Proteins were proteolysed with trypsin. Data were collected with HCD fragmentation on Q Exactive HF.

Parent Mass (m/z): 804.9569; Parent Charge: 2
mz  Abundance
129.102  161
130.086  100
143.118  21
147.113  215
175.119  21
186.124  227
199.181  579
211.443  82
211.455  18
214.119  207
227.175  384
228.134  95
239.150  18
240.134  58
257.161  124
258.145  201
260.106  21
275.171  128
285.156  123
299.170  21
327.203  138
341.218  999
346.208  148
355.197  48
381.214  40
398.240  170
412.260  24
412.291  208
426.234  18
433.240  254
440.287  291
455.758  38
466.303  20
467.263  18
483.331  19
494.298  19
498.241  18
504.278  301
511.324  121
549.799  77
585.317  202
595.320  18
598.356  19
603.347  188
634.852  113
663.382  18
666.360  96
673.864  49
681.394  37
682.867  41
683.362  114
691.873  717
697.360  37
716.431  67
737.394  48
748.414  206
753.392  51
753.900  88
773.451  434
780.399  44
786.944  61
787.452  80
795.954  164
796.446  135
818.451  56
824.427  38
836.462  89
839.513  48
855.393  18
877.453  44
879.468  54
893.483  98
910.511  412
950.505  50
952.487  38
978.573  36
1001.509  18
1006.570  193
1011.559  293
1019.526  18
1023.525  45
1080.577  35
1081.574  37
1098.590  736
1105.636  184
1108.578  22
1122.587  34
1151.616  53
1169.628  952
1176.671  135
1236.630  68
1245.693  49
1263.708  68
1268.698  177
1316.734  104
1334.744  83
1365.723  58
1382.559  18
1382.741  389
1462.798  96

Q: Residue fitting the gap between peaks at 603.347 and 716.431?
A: The difference is 113.084, which corresponds to leucine or isoleucine (L/I), residue mass 113.084.

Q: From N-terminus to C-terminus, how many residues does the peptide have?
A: A total of 16 residues.

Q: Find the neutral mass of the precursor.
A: It comes to 1607.899 Da, via (m/z − 1.00728) × 2.

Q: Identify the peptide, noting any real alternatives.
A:
1) IINVASTHGLVASAQK (99%)

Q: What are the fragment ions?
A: y1 at 147.113, y2 at 275.171, y3 at 346.208, y4 at 433.240, y5 at 504.278, y6 at 603.347, y7 at 716.431, y8 at 773.451, y9 at 910.511, y9(2+) at 455.758, y10 at 1011.559, y11 at 1098.590, y11(2+) at 549.799, y12 at 1169.628, y12(2+) at 585.317, y13 at 1268.698, y13(2+) at 634.852, y14 at 1382.741, y14(2+) at 691.873, y15(2+) at 748.414, b2 at 227.175, b3 at 341.218, b4 at 440.287, b5 at 511.324, b6 at 598.356, b8 at 836.462, b9 at 893.483, b10 at 1006.570, b11 at 1105.636, b12 at 1176.671, b13 at 1263.708, b14 at 1334.744, b15 at 1462.798, y1-H2O at 129.102, y1-NH3 at 130.086, y2-H2O at 257.161, y2-NH3 at 258.145, y11-H2O at 1080.577, y12-H2O at 1151.616, y14-NH3 at 1365.723, y14-H2O(2+) at 682.867, y14-NH3(2+) at 683.362, b5-NH3 at 494.298, b7-H2O at 681.394, b8-H2O at 818.451, b13-H2O at 1245.693, b14-H2O at 1316.734, a2 at 199.181, a4 at 412.291, a5 at 483.331, a10 at 978.573, parent-H2O(2+) at 795.954, parent-NH3(2+) at 796.446, int. NV-CO at 186.124, int. NV at 214.119, int. IN at 228.134, int. NVA at 285.156, int. INV at 327.203, int. INVA at 398.240, y11-H2O iso1 at 1081.574

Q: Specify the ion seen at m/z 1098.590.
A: The ion y11 accounts for m/z 1098.590: the last 11 residues (STHGLVASAQK), charge 1+.

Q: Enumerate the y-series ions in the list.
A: y1, y2, y3, y4, y5, y6, y7, y8, y9, y10, y11, y12, y13, y14 and y15.

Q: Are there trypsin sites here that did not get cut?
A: No, none.

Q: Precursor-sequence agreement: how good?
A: The calculated m/z equals 804.9570; accordingly, the error equals -0.2 ppm.